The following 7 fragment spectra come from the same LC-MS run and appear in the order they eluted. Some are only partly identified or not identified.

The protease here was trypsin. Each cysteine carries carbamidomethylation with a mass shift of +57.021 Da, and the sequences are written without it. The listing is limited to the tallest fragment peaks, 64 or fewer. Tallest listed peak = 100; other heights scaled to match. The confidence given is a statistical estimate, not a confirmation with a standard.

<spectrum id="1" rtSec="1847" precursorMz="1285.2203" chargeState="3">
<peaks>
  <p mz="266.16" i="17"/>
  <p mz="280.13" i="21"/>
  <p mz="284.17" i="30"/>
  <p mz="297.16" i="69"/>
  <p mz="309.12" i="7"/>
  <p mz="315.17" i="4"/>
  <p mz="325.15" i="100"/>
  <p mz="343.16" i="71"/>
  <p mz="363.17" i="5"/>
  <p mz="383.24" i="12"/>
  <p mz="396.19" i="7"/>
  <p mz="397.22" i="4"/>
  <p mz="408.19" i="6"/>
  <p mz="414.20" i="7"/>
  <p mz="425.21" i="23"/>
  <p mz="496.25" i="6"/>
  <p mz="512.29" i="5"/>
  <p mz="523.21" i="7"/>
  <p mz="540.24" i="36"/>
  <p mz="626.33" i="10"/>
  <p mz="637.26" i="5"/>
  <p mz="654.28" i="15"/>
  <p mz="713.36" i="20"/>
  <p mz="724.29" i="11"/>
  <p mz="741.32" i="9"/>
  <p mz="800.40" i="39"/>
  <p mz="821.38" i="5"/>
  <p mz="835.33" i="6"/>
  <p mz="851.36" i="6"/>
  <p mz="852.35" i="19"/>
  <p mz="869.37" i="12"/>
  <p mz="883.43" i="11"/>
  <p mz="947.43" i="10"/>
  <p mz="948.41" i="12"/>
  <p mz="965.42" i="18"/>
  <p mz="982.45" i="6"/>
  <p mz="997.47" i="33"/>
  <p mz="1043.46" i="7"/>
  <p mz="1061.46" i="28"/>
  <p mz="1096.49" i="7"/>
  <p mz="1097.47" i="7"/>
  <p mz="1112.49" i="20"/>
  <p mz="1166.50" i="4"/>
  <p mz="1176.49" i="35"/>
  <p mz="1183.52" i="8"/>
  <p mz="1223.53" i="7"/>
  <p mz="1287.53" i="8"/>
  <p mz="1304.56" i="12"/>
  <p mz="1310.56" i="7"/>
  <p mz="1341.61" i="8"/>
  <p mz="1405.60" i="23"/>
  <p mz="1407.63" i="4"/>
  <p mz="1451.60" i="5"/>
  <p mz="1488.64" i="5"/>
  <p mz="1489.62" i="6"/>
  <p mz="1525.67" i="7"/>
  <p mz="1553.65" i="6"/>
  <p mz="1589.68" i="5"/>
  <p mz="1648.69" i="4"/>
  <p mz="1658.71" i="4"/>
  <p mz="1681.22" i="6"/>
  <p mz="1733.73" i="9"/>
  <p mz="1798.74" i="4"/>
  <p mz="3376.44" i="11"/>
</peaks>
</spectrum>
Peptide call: ENVAPNNVDNSQINSGSGGTTGSTM[Oxidation]TQDNM[Oxidation]SSNEVHK
Reliability: probable, 90%
Modifications: oxidation on M25 and oxidation on M30
Residues the ladder does not order: E1-V3, P5-M25, H36-K37
Interpreted peaks: 284.17 y2, 383.24 y3, 512.29 y4, 626.33 y5, 713.36 y6, 800.40 y7, 947.43 y8, 1061.46 y9, 1176.49 y10, 1304.56 y11, 1405.60 y12, 343.16 b3, 414.20 b4, 266.16 y2-H2O, 883.43 y8-CH4SO, 997.47 y9-CH4SO, 1043.46 y9-H2O, 1112.49 y10-CH4SO, 1287.53 y11-NH3, 1341.61 y12-CH4SO, 1488.64 y13-CH4SO, 1589.68 y14-CH4SO, 325.15 b3-H2O, 396.19 b4-H2O, 821.38 b8-NH3, 315.17 a3, 425.21 int PNNV, 540.24 int PNNVD, 654.28 int PNNVDN

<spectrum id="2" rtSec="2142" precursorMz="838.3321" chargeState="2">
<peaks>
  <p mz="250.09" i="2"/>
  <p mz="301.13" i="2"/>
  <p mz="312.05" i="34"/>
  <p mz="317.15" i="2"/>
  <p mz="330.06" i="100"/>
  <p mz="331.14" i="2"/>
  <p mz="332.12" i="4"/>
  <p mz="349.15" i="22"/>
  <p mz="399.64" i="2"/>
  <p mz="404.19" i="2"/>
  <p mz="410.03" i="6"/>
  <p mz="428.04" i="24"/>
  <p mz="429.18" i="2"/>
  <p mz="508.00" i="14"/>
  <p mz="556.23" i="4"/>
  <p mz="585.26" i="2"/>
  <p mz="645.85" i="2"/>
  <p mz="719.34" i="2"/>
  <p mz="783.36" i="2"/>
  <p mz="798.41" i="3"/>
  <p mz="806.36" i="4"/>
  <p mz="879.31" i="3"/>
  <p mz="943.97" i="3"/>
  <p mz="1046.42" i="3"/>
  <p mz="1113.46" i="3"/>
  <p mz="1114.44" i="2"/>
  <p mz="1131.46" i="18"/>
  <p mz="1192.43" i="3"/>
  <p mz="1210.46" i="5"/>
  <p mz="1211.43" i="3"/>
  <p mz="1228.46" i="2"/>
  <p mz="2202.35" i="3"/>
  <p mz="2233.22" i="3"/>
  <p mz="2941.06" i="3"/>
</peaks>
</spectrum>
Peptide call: [Acetyl]-MASCASYYSFM[Oxidation]SGR
Reliability: possible, 60%
Close rivals: something unlisted (possible, 40%)
Interpreted peaks: 1113.46 y9, 332.12 b3, 1210.46 b10, 1192.43 b10-H2O

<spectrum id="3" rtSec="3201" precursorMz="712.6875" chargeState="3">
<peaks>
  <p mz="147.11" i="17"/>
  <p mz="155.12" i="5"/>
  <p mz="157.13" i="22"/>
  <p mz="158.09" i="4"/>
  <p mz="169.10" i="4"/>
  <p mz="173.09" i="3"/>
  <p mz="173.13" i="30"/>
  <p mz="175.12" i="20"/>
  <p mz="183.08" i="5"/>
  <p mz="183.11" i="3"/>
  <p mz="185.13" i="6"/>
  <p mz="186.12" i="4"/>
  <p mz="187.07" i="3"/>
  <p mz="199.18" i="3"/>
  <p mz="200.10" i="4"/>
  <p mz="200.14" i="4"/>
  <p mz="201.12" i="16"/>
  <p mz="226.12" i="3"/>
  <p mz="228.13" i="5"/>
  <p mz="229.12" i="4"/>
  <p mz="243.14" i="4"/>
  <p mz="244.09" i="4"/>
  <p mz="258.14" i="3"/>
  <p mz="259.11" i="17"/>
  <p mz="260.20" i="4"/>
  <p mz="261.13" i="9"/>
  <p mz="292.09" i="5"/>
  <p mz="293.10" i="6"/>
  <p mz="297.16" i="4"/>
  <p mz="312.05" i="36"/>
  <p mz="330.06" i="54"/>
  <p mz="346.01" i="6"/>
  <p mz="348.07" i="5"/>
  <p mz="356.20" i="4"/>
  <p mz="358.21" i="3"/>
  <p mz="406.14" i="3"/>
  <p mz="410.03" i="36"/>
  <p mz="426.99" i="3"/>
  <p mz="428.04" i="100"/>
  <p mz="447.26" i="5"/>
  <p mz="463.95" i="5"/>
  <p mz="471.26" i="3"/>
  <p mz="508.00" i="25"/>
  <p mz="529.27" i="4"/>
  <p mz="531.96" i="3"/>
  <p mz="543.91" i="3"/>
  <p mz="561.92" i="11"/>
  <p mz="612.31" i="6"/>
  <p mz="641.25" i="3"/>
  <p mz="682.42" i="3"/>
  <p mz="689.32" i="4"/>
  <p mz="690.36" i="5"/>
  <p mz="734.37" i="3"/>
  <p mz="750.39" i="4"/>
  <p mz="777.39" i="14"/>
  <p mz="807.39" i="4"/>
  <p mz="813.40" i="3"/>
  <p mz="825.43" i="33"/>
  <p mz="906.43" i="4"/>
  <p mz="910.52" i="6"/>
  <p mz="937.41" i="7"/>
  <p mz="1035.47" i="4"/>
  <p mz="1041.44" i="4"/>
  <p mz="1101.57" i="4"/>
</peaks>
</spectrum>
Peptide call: RPASEAVNLYEETAESIEK
Reliability: probable, 90%
Modifications: none
Residues the ladder does not order: R1-A6, L9-Y10, T13-E18
Interpreted peaks: 147.11 y1, 777.39 y7, 906.43 y8, 1035.47 y9, 612.31 b6, 356.20 b7²⁺, 825.43 b8, 1101.57 b10, 258.14 y2-H2O

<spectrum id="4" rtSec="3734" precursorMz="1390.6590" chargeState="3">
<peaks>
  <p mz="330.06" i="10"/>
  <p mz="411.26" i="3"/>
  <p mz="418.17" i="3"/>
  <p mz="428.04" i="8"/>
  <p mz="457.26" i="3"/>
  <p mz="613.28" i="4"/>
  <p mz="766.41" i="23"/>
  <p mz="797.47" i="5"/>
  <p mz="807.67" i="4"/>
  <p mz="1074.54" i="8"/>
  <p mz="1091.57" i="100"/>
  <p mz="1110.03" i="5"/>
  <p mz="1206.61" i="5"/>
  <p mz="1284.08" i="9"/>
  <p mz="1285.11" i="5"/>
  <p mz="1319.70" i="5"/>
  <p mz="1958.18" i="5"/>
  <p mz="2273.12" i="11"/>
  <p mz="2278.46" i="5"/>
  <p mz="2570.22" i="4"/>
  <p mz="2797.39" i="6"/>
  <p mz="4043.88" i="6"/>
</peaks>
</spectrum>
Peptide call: SYPQHTIITEESGEHAGEEQDVQWVIDPLDGTTNFVK
Reliability: possible, 60%
Close rivals: something unlisted (possible, 40%)
Interpreted peaks: 766.41 y7, 1091.57 y10, 1206.61 y11, 1319.70 y12, 613.28 b5, 1074.54 y10-NH3

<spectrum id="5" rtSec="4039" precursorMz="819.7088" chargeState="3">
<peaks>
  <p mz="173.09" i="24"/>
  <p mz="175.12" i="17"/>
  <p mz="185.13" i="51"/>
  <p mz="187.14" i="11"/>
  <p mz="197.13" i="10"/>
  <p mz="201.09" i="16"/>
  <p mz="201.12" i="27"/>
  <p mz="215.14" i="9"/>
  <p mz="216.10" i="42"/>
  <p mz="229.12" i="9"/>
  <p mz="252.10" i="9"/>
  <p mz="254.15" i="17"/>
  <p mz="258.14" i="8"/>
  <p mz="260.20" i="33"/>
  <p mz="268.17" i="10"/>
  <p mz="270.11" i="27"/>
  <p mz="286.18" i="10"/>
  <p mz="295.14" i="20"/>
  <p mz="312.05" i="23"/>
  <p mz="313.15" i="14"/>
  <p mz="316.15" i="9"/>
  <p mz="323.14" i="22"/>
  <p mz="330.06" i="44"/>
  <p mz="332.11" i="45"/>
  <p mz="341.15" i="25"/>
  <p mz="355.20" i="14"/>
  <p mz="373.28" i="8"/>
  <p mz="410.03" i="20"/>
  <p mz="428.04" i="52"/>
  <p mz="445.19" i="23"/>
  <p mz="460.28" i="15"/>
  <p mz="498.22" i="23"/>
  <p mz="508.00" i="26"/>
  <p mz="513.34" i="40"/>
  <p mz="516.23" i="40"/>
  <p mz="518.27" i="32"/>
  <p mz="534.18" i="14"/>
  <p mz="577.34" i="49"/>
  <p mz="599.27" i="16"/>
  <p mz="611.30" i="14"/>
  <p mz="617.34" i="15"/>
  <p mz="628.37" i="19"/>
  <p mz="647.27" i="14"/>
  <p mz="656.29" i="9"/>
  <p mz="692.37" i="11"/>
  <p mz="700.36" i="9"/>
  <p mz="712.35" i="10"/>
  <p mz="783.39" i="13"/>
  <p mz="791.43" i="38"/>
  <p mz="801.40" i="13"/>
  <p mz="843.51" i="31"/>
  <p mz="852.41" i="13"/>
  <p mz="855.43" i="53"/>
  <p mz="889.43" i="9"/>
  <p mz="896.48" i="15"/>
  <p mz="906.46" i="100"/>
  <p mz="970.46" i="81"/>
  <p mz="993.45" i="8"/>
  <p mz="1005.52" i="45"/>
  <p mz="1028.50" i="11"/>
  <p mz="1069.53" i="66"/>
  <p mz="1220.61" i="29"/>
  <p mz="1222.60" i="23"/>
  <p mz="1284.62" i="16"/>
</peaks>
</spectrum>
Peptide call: EASALSDLGEDFGHEFYEAELK
Reliability: probable, 90%
Modifications: none
Residues the ladder does not order: E1-A2, S3-L5, S6-F12, G13-H14, E15-E18, A19-E20, L21-K22
Interpreted peaks: 260.20 y2, 460.28 y4, 1028.50 y8, 1222.60 y10, 993.45 y17²⁺, 201.09 b2, 270.11 b3-H2O, 341.15 b4-H2O, 656.29 b7-H2O, 173.09 a2

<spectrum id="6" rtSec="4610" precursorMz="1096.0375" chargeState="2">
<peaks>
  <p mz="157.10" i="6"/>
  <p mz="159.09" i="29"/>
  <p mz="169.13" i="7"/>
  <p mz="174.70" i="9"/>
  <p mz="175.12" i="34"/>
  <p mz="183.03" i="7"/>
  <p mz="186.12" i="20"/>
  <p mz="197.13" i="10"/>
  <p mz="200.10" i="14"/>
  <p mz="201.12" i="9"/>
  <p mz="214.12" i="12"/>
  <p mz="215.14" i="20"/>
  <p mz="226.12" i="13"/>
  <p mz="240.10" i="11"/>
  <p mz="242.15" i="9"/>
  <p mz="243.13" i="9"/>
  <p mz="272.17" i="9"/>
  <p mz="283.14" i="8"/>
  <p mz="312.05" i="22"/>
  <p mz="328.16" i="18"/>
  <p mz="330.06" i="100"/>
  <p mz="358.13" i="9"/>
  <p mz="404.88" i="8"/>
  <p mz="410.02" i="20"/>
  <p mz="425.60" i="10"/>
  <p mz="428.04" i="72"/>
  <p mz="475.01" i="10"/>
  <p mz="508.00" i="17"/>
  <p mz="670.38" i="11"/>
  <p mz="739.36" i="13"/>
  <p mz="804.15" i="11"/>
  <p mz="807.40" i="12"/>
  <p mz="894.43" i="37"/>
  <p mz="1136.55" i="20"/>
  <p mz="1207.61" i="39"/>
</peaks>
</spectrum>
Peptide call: AQQLWDELAEISGEAVFER
Reliability: probable, 90%
Modifications: none
Residues the ladder does not order: A1-Q2, L4-L8, E10-I11, G13-E18
Interpreted peaks: 175.12 y1, 807.40 y7, 894.43 y8, 1136.55 y10, 1207.61 y11, 200.10 b2, 328.16 b3, 159.09 immonium W

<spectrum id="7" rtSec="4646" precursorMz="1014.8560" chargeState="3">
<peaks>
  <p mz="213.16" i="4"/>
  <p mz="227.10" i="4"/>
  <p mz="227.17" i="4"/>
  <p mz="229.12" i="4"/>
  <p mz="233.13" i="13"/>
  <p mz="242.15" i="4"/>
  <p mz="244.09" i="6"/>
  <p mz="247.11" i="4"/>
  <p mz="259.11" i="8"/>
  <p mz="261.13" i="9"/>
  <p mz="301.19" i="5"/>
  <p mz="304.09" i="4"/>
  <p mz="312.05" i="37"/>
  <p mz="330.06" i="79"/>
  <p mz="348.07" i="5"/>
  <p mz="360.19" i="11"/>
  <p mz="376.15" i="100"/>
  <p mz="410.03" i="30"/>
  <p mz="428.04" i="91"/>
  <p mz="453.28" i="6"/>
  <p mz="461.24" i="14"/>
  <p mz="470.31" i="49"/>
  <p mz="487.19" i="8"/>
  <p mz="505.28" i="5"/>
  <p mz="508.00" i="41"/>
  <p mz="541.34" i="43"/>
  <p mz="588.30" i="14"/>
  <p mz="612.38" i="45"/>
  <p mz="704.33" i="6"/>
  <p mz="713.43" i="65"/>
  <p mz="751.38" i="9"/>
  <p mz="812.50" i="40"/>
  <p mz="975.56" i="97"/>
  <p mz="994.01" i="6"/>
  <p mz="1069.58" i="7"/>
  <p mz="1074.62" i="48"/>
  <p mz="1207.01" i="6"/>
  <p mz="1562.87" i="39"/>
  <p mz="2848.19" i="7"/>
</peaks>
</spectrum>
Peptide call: DASAM[Oxidation]VLSTEFALQPYDIVYVTAAPVVR
Reliability: probable, 90%
Modifications: oxidation on M5
Residues the ladder does not order: D1-L7, S8-Q14, P15-I18, P25-R28
Interpreted peaks: 470.31 y4, 541.34 y5, 612.38 y6, 713.43 y7, 812.50 y8, 975.56 y9, 1074.62 y10, 1562.87 y14, 704.33 b7, 453.28 y4-NH3, 213.16 int VL, 229.12 int DI, 233.13 int PY-CO, 242.15 int LQ, 261.13 int PY, 360.19 int M[Oxidation]VL, 376.15 int PYD, 461.24 int EFAL, 588.30 int PYDIV